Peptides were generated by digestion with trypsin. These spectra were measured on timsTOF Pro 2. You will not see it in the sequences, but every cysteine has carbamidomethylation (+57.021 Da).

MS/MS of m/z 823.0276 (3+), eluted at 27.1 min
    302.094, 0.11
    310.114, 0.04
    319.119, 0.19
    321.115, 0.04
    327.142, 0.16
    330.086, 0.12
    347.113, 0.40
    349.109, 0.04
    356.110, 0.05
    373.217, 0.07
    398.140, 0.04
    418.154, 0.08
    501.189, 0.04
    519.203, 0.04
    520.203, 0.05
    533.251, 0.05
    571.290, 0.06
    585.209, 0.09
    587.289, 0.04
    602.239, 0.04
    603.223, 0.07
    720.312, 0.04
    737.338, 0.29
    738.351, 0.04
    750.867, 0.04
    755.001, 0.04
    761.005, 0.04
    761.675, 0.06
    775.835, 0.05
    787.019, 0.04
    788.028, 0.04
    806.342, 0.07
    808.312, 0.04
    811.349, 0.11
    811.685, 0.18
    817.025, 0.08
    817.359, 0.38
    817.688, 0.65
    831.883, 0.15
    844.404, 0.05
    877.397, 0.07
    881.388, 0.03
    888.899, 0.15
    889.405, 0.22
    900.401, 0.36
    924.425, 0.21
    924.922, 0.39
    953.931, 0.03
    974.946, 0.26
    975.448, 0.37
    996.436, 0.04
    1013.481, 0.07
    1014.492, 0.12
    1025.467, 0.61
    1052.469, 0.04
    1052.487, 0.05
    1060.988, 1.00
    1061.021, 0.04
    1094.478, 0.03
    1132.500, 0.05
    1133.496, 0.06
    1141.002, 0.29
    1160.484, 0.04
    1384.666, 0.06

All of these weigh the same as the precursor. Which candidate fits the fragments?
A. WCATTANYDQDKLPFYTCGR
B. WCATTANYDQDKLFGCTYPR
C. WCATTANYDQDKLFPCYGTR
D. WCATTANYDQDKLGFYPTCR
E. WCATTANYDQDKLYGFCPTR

Final answer: E, WCATTANYDQDKLYGFCPTR.

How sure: 99%
Labelled peaks:
- 1060.988: y18++
- 817.688: prec-NH3+++ iso1
- 1025.467: y17++
- 347.113: b2
- 924.922: y15++ iso1
- 817.359: prec-NH3+++
- 975.448: y16++ iso1
- 900.401: y7
- 737.338: y6
- 1141.002: y19++
- 974.946: y16++
- 889.405: y14++ iso1
- 924.425: y15++
- 319.119: a2
- 888.899: y14++
- 831.883: y13++
- 817.025: prec-H2O+++
- 418.154: b3
- 373.217: y3
- 1013.481: y8
- 1384.666: y11
- 571.290: y9++
- 533.251: y4
- 1132.500: y19-NH3++
- 775.835: b13-NH3++
- 602.239: b5-H2O
- 519.203: b4
- 720.312: y6-NH3
- 501.189: b4-H2O
- 1052.469: y18-NH3++
- 761.005: y19+++